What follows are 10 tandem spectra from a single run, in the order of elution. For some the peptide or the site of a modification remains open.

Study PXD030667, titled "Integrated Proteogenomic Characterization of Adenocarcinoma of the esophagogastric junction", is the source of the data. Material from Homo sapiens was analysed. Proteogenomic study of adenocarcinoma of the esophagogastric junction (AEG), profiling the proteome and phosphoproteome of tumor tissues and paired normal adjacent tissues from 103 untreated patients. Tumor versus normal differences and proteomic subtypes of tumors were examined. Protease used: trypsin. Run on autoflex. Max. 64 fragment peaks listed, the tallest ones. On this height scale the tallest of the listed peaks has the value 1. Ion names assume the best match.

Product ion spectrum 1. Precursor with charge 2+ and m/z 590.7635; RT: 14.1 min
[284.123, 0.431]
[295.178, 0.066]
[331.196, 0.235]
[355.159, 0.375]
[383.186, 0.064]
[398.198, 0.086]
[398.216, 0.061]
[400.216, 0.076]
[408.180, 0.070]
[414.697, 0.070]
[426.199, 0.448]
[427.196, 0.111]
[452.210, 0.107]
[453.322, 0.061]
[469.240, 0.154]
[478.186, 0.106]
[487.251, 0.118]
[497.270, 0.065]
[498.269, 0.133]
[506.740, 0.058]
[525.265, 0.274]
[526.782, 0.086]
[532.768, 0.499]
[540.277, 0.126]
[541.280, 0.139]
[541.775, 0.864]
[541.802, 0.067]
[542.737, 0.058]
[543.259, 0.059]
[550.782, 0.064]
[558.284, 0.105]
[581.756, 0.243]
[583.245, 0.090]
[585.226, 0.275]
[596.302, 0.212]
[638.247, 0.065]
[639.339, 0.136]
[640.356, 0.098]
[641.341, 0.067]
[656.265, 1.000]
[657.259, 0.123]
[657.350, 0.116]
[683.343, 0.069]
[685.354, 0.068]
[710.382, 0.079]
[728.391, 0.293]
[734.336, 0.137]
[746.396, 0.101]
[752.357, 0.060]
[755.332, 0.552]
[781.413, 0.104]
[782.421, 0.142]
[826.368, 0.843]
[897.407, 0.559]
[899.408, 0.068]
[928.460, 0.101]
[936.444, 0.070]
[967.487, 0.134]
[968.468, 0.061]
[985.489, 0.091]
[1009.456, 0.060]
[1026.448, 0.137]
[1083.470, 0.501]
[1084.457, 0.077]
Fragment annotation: 656.265 y6, 541.775 p-98(2+), 826.368 y8, 897.407 y9, 755.332 y7, 1083.470 y11, 426.199 b5, 284.123 b3, 355.159 b4, 728.391 y8-98, 585.226 y5, 525.265 b6, 581.756 p-18(2+), 331.196 y3, 596.302 b7, 1026.448 y10, 487.251 y5-98, 657.350 y7-98, 558.284 y6-98, 985.489 y11-98, 400.216 y4-98, 936.444 b11-98, 497.270 a6, 638.247 y6-18, 752.357 b9-98
Match: PGEAAVASS[+79.9663]PSK
Chance of being right: 95%
Mods: phosphorylation on S9; Monoisotopic mass: 1179.5173 Da; Error: -4.1 ppm; Bond coverage: 8 of 11; Protein: Myristoylated alanine-rich C-kinase substrate (MARCKS, P29966); Stretches of unproven order: S8-S9, P10-K12

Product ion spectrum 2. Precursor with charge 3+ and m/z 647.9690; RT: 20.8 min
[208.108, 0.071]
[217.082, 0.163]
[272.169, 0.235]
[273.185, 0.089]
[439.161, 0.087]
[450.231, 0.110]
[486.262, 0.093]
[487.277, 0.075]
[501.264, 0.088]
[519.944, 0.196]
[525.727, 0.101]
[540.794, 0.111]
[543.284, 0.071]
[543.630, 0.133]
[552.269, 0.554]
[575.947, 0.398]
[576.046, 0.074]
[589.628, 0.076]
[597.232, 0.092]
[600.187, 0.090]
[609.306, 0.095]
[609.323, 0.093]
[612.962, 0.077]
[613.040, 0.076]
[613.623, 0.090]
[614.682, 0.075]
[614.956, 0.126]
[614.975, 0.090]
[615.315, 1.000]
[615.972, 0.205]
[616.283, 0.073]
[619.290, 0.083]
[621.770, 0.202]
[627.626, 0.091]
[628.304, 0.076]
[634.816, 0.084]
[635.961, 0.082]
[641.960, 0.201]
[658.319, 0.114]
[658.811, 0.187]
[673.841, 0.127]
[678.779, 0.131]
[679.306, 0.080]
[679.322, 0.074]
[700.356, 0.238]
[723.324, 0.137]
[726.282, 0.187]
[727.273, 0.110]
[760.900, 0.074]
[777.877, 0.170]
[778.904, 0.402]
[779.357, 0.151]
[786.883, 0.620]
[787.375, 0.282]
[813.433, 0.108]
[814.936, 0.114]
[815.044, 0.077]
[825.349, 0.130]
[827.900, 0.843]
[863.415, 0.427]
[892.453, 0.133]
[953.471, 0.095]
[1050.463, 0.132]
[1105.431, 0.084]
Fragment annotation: 615.315 p-98(3+), 827.900 y14(2+), 786.883 b15-98(2+), 552.269 y14(3+), 863.415 y15(2+), 778.904 y14-98(2+), 575.947 y15(3+), 700.356 b13-17(2+), 272.169 y2, 641.960 p-18(3+), 726.282 y6, 217.082 b2, 892.453 b8, 1050.463 y9, 825.349 y7, 673.841 y12-98(2+), 658.319 y11(2+), 540.794 y10-98(2+), 525.727 y9(2+), 609.323 y11-98(2+), 597.232 y5, 628.304 y6-98
Match: SEAPLEHKPQVEASS[+79.9663]PR
Chance of being right: 90%
Close rivals: SEAPLEHKPQVEAS[+79.9663]SPR (prob. 5%)
Same sequence; the site is what is uncertain.
Mods: phosphorylation on S15; Monoisotopic mass: 1940.8993 Da; Error: -7.3 ppm; Bond coverage: 8 of 16; Protein: Serine/threonine-protein kinase Nek9 (NEK9, Q8TD19); Stretches of unproven order: S1-E2, P4-E6, H7-K8, P9-Q10, A13-S15, P16-R17

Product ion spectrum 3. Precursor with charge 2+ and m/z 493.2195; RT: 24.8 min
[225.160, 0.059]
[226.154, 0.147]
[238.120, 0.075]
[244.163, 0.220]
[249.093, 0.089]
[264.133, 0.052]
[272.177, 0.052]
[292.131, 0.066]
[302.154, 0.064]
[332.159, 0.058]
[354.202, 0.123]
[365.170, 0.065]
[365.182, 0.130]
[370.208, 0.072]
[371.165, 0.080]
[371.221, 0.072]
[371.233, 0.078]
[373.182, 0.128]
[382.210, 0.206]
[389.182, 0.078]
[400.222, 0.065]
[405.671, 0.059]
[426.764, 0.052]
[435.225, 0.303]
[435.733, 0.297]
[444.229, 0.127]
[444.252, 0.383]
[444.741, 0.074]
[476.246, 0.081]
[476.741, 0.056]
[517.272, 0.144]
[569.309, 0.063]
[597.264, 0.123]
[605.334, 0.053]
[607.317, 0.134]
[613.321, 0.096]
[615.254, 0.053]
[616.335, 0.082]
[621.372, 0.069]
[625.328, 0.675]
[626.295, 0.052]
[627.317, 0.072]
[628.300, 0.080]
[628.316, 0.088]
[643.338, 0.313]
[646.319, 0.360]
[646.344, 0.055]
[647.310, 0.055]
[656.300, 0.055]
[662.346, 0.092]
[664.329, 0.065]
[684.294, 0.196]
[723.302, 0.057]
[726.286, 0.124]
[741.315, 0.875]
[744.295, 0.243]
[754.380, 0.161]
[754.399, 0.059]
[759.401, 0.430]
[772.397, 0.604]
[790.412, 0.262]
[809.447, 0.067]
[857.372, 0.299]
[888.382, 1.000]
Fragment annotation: 888.382 y8, 741.315 y7, 643.338 y7-98, 790.412 y8-98, 244.163 y2, 684.294 y6, 226.154 y2-18, 444.229 p-98(2+), 597.264 y5, 371.165 y7(2+), 389.182 b4, 400.222 y4-98, 302.154 b3, 723.302 y7-18
Match: PFGSVSS[+79.9663]PK
Chance of being right: 80%
Close rivals: PFGSVS[+79.9663]SPK (prob. 20%)
Same sequence; the site is what is uncertain.
Protein: PDZ and LIM domain protein 5 (PDLIM5, Q96HC4)

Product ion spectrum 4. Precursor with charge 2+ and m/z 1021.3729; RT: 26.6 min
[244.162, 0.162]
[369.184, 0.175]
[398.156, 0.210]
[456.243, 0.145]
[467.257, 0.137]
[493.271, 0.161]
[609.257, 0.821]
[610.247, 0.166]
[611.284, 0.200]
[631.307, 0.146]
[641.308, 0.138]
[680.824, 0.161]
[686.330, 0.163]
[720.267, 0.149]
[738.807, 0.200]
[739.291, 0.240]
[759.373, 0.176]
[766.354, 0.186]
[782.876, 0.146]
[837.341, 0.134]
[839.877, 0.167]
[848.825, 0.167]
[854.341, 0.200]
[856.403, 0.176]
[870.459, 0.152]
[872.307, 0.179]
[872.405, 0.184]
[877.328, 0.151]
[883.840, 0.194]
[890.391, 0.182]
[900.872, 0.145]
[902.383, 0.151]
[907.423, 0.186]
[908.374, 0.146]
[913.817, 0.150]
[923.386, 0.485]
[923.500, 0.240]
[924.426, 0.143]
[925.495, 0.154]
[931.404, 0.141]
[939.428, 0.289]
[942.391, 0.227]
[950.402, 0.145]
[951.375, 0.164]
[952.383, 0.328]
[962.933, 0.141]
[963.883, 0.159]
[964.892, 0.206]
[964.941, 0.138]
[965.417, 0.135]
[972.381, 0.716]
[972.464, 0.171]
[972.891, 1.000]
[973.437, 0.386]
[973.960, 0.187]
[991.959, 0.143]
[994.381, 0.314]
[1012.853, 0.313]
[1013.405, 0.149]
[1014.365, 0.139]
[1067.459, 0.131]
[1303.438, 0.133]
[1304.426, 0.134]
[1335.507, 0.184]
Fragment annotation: -
Match: no reliable match

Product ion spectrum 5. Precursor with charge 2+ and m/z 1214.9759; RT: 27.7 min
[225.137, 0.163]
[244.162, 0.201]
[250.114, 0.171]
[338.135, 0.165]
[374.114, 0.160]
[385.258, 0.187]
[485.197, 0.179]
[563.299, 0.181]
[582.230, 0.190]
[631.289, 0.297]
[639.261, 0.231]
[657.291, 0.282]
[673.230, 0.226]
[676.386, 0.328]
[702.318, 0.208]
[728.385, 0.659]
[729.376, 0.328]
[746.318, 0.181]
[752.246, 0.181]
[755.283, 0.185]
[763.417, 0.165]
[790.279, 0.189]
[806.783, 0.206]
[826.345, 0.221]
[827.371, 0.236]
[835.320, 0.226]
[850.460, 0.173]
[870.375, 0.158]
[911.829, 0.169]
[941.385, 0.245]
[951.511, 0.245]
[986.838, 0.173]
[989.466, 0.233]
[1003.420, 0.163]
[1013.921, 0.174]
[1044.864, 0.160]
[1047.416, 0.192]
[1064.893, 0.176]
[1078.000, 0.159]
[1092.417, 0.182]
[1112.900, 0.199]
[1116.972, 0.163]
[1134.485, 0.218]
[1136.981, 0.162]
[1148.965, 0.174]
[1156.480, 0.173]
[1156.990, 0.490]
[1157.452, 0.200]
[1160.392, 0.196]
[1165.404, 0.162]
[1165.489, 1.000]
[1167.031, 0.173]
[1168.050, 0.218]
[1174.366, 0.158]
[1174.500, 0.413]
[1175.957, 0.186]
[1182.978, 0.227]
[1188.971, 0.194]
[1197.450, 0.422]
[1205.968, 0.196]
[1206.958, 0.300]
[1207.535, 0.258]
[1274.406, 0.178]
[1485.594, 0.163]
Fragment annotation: 1165.489 p-98(2+), 676.386 y6, 951.511 y9, 1157.452 y20(2+), 1205.968 p-17(2+), 563.299 y5, 1148.965 y20-17(2+), 850.460 y8, 763.417 y7, 225.137 b2-18
Match: NKSES[+79.9663]QC[+57.0215]DEDGM[+15.9949]TSSLSESLK as its M+1 isotope
Chance of being right: 25%
Close rivals: NKS[+79.9663]ESQC[+57.0215]DEDGM[+15.9949]TSSLSESLK as its M+1 isotope (prob. 20%); N[+0.9840]KS[+79.9663]ESQC[+57.0215]DEDGM[+15.9949]TSSLSESLK (prob. 15%)

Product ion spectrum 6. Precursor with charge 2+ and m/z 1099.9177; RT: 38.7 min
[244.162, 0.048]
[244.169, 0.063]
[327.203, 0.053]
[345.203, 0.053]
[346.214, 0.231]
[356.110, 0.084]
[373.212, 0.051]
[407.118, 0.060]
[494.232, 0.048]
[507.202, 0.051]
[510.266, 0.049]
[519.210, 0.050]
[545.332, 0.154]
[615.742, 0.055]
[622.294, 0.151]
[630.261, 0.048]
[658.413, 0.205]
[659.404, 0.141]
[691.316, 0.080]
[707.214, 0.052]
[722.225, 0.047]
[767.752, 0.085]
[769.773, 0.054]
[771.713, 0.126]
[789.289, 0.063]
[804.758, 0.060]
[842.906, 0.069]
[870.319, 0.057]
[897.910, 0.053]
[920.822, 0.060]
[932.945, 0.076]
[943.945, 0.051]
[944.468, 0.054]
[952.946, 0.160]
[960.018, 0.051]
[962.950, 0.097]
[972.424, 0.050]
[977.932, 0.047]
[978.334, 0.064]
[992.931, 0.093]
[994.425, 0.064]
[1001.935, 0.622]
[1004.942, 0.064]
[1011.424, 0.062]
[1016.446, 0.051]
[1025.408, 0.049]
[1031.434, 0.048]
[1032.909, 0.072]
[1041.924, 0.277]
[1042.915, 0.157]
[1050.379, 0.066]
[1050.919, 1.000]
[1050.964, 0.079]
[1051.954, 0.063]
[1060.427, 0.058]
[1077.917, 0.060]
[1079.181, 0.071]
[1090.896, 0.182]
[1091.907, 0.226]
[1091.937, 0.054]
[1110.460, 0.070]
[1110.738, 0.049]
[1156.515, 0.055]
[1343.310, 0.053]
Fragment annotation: 1050.919 p-98(2+), 658.413 y6, 1090.896 p-18(2+), 545.332 y5, 622.294 b5, 691.316 b6-98, 978.334 b16(2+), 244.169 y2, 789.289 b6, 1156.515 y10, 327.203 y3-18, 494.232 b4, 722.225 b12-98(2+)
Match: SYSRQS[+79.9663]SS[+79.9663]S[+79.9663]DTDLSLTPK
Chance of being right: 25%
Close rivals: SYSRQS[+79.9663]S[+79.9663]SS[+79.9663]DTDLSLTPK (prob. 15%); SYSRQS[+79.9663]SS[+79.9663]SDT[+79.9663]DLSLTPK (prob. 10%); SYSRQS[+79.9663]S[+79.9663]SSDT[+79.9663]DLSLTPK (prob. 10%)
Same sequence; the site is what is uncertain.

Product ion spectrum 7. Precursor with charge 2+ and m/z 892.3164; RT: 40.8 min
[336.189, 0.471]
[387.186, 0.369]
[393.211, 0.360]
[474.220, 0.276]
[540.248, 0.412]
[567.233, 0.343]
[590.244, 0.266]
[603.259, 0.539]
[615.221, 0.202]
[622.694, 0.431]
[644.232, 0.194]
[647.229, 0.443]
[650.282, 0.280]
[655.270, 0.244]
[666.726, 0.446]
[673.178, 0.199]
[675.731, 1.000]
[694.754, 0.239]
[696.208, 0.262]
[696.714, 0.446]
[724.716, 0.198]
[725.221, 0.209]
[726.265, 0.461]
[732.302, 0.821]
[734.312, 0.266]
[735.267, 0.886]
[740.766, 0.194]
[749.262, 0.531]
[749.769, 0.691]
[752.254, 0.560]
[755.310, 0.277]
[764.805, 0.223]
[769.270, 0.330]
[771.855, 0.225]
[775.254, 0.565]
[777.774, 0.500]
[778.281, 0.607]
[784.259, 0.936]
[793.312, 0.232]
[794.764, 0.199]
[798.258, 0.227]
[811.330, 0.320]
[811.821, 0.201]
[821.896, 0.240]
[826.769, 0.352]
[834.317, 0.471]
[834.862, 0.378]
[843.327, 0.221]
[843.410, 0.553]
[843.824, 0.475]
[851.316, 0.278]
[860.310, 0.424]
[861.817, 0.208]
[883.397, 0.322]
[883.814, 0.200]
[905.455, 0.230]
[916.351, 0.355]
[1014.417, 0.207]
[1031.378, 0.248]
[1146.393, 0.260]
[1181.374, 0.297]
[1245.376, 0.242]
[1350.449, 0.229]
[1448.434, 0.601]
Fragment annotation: 675.731 b12-98(2+), 732.302 b6, 749.769 b13-98(2+)+i, 778.281 b14-98(2+)+i, 1448.434 b12, 603.259 b5, 749.262 b13-98(2+), 777.774 b14-98(2+), 336.189 y3, 647.229 b11-98(2+), 622.694 b10(2+), 860.310 p-64(2+), 540.248 y5, 387.186 b3, 393.211 y4, 916.351 b8-98, 826.769 b14(2+), 1181.374 y10, 474.220 b4, 696.208 b11(2+), 1146.393 b10-98, 1031.378 b9-98, 655.270 y6, 1350.449 b12-98, 798.258 b13(2+), 843.327 p-98(2+), 725.221 b12(2+)+i, 883.814 p-17(2+), 724.716 b12(2+)
Match: KEESEES[+79.9663]DDDM[+15.9949]GFGL
Chance of being right: 99%
Mods: phosphorylation on S7 and oxidation on M11; Monoisotopic mass: 1782.6179 Da; Error: +0.2 ppm; Bond coverage: 10 of 14; Stretches of unproven order: K1-E3, S7-D9

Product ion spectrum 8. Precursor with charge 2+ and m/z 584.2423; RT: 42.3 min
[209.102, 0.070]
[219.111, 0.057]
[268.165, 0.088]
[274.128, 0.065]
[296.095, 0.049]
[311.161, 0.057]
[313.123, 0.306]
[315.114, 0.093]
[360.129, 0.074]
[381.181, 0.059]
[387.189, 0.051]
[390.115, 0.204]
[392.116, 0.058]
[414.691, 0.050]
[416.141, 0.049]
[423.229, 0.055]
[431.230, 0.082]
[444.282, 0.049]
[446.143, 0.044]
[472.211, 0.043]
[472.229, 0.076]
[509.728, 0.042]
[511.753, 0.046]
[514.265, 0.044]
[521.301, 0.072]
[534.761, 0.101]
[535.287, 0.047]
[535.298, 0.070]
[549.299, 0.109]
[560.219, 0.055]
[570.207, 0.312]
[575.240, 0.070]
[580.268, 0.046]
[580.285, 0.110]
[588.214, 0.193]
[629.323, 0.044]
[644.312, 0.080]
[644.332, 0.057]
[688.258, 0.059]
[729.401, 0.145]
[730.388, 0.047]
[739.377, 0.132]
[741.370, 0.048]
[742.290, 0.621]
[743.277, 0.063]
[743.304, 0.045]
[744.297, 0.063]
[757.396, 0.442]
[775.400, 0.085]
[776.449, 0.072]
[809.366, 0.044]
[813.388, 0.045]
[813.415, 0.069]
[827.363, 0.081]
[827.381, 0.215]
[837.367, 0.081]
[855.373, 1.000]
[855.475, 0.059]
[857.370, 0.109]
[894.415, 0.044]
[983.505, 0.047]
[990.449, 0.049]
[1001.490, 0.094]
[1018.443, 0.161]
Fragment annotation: 855.373 b8, 742.290 b7, 757.396 b8-98, 570.207 b5-18, 313.123 y2, 827.381 a8, 390.115 b3, 588.214 b5, 1018.443 b9, 580.285 y5, 268.165 int. PGI, 431.230 int. PGIY, 837.367 b8-18, 644.312 b7-98, 575.240 p-18(2+), 209.102 b2, 560.219 a5, 629.323 int. PTPGIY, 509.728 b9(2+)
Match: AHT[+79.9663]PTPGIYM
Chance of being right: 98%
Mods: phosphorylation on T3; Monoisotopic mass: 1166.4831 Da; Error: -11.2 ppm; Bond coverage: 6 of 9; Protein: Transformer-2 protein homolog alpha (TRA2A, Q13595); Stretches of unproven order: A1-H2, P4-T5, P6-G7

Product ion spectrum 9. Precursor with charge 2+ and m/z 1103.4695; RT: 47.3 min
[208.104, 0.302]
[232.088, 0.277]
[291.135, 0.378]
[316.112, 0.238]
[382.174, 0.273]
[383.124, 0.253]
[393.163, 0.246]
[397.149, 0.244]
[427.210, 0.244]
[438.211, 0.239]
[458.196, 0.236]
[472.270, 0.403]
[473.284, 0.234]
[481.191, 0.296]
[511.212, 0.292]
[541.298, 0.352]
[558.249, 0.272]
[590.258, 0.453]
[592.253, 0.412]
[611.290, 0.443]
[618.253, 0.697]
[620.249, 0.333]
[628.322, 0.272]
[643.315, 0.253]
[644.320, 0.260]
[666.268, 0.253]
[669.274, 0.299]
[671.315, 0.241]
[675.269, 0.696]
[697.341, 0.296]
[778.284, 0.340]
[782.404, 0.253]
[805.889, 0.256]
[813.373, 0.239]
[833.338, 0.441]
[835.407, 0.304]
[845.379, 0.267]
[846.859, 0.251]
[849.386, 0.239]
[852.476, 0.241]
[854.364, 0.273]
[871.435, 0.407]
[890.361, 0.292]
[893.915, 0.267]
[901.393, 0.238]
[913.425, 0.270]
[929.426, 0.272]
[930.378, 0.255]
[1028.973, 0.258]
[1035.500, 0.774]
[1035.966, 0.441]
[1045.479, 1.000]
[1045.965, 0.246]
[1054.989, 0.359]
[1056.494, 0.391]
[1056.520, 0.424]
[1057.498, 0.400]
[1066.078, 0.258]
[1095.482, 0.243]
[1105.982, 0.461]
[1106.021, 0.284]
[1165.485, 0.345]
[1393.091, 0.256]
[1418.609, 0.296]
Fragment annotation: 618.253 b5, 675.269 b6, 590.258 a5, 833.338 b8, 472.270 y4, 541.298 y5-98, 1165.485 b12, 481.191 b4, 890.361 b9, 854.364 y17-18(2+), 628.322 y6-98
Match: FAMMHGGTGFAGIDSSS[+79.9663]PEVK
Chance of being right: 65%
Close rivals: FAMMHGGTGFAGIDS[+79.9663]SSPEVK (prob. 15%); FAMMHGGTGFAGIDSS[+79.9663]SPEVK (prob. 5%)
Same sequence; the site is what is uncertain.
Protein: Poly(rC)-binding protein 1 (PCBP1, Q15365)

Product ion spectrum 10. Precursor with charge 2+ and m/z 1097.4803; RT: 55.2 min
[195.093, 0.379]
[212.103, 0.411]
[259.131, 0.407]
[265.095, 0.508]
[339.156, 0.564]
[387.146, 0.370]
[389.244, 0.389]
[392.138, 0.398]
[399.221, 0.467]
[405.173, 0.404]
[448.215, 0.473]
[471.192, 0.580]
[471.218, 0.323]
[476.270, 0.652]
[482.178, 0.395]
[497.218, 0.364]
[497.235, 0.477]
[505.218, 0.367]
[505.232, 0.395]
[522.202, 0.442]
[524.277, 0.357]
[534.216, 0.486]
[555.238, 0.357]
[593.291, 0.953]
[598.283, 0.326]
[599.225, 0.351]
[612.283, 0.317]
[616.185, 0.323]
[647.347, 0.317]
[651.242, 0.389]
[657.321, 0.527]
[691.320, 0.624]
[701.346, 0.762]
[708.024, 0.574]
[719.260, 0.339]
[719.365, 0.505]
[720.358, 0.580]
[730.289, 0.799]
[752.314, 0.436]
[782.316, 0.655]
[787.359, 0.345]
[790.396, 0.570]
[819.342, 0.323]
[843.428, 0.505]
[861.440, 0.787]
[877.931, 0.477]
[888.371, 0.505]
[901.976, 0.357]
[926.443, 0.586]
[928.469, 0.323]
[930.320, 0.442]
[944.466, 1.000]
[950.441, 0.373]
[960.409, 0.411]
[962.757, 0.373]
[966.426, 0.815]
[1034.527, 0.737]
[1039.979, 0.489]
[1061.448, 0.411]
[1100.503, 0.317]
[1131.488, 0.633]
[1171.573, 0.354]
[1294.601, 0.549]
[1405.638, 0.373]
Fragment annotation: 730.289 y6, 861.440 y9-98, 476.270 y4, 1131.488 y11, 790.396 y8-98, 657.321 b6-18, 719.365 y7-98, 888.371 y8, 534.216 int. FEQE, 399.221 b4, 259.131 y2-17, 405.173 int. FEQ, 389.244 y3
Match: VALDFEQEMATAASS[+79.9663]SSLEK
Chance of being right: 30%
Close rivals: VALDFEQEMATAASSS[+79.9663]SLEK (prob. 30%); VALDFEQEMATAASSSS[+79.9663]LEK (prob. 10%); VALDFEQEMATAAS[+79.9663]SSSLEK (prob. 10%)
Same sequence; the site is what is uncertain.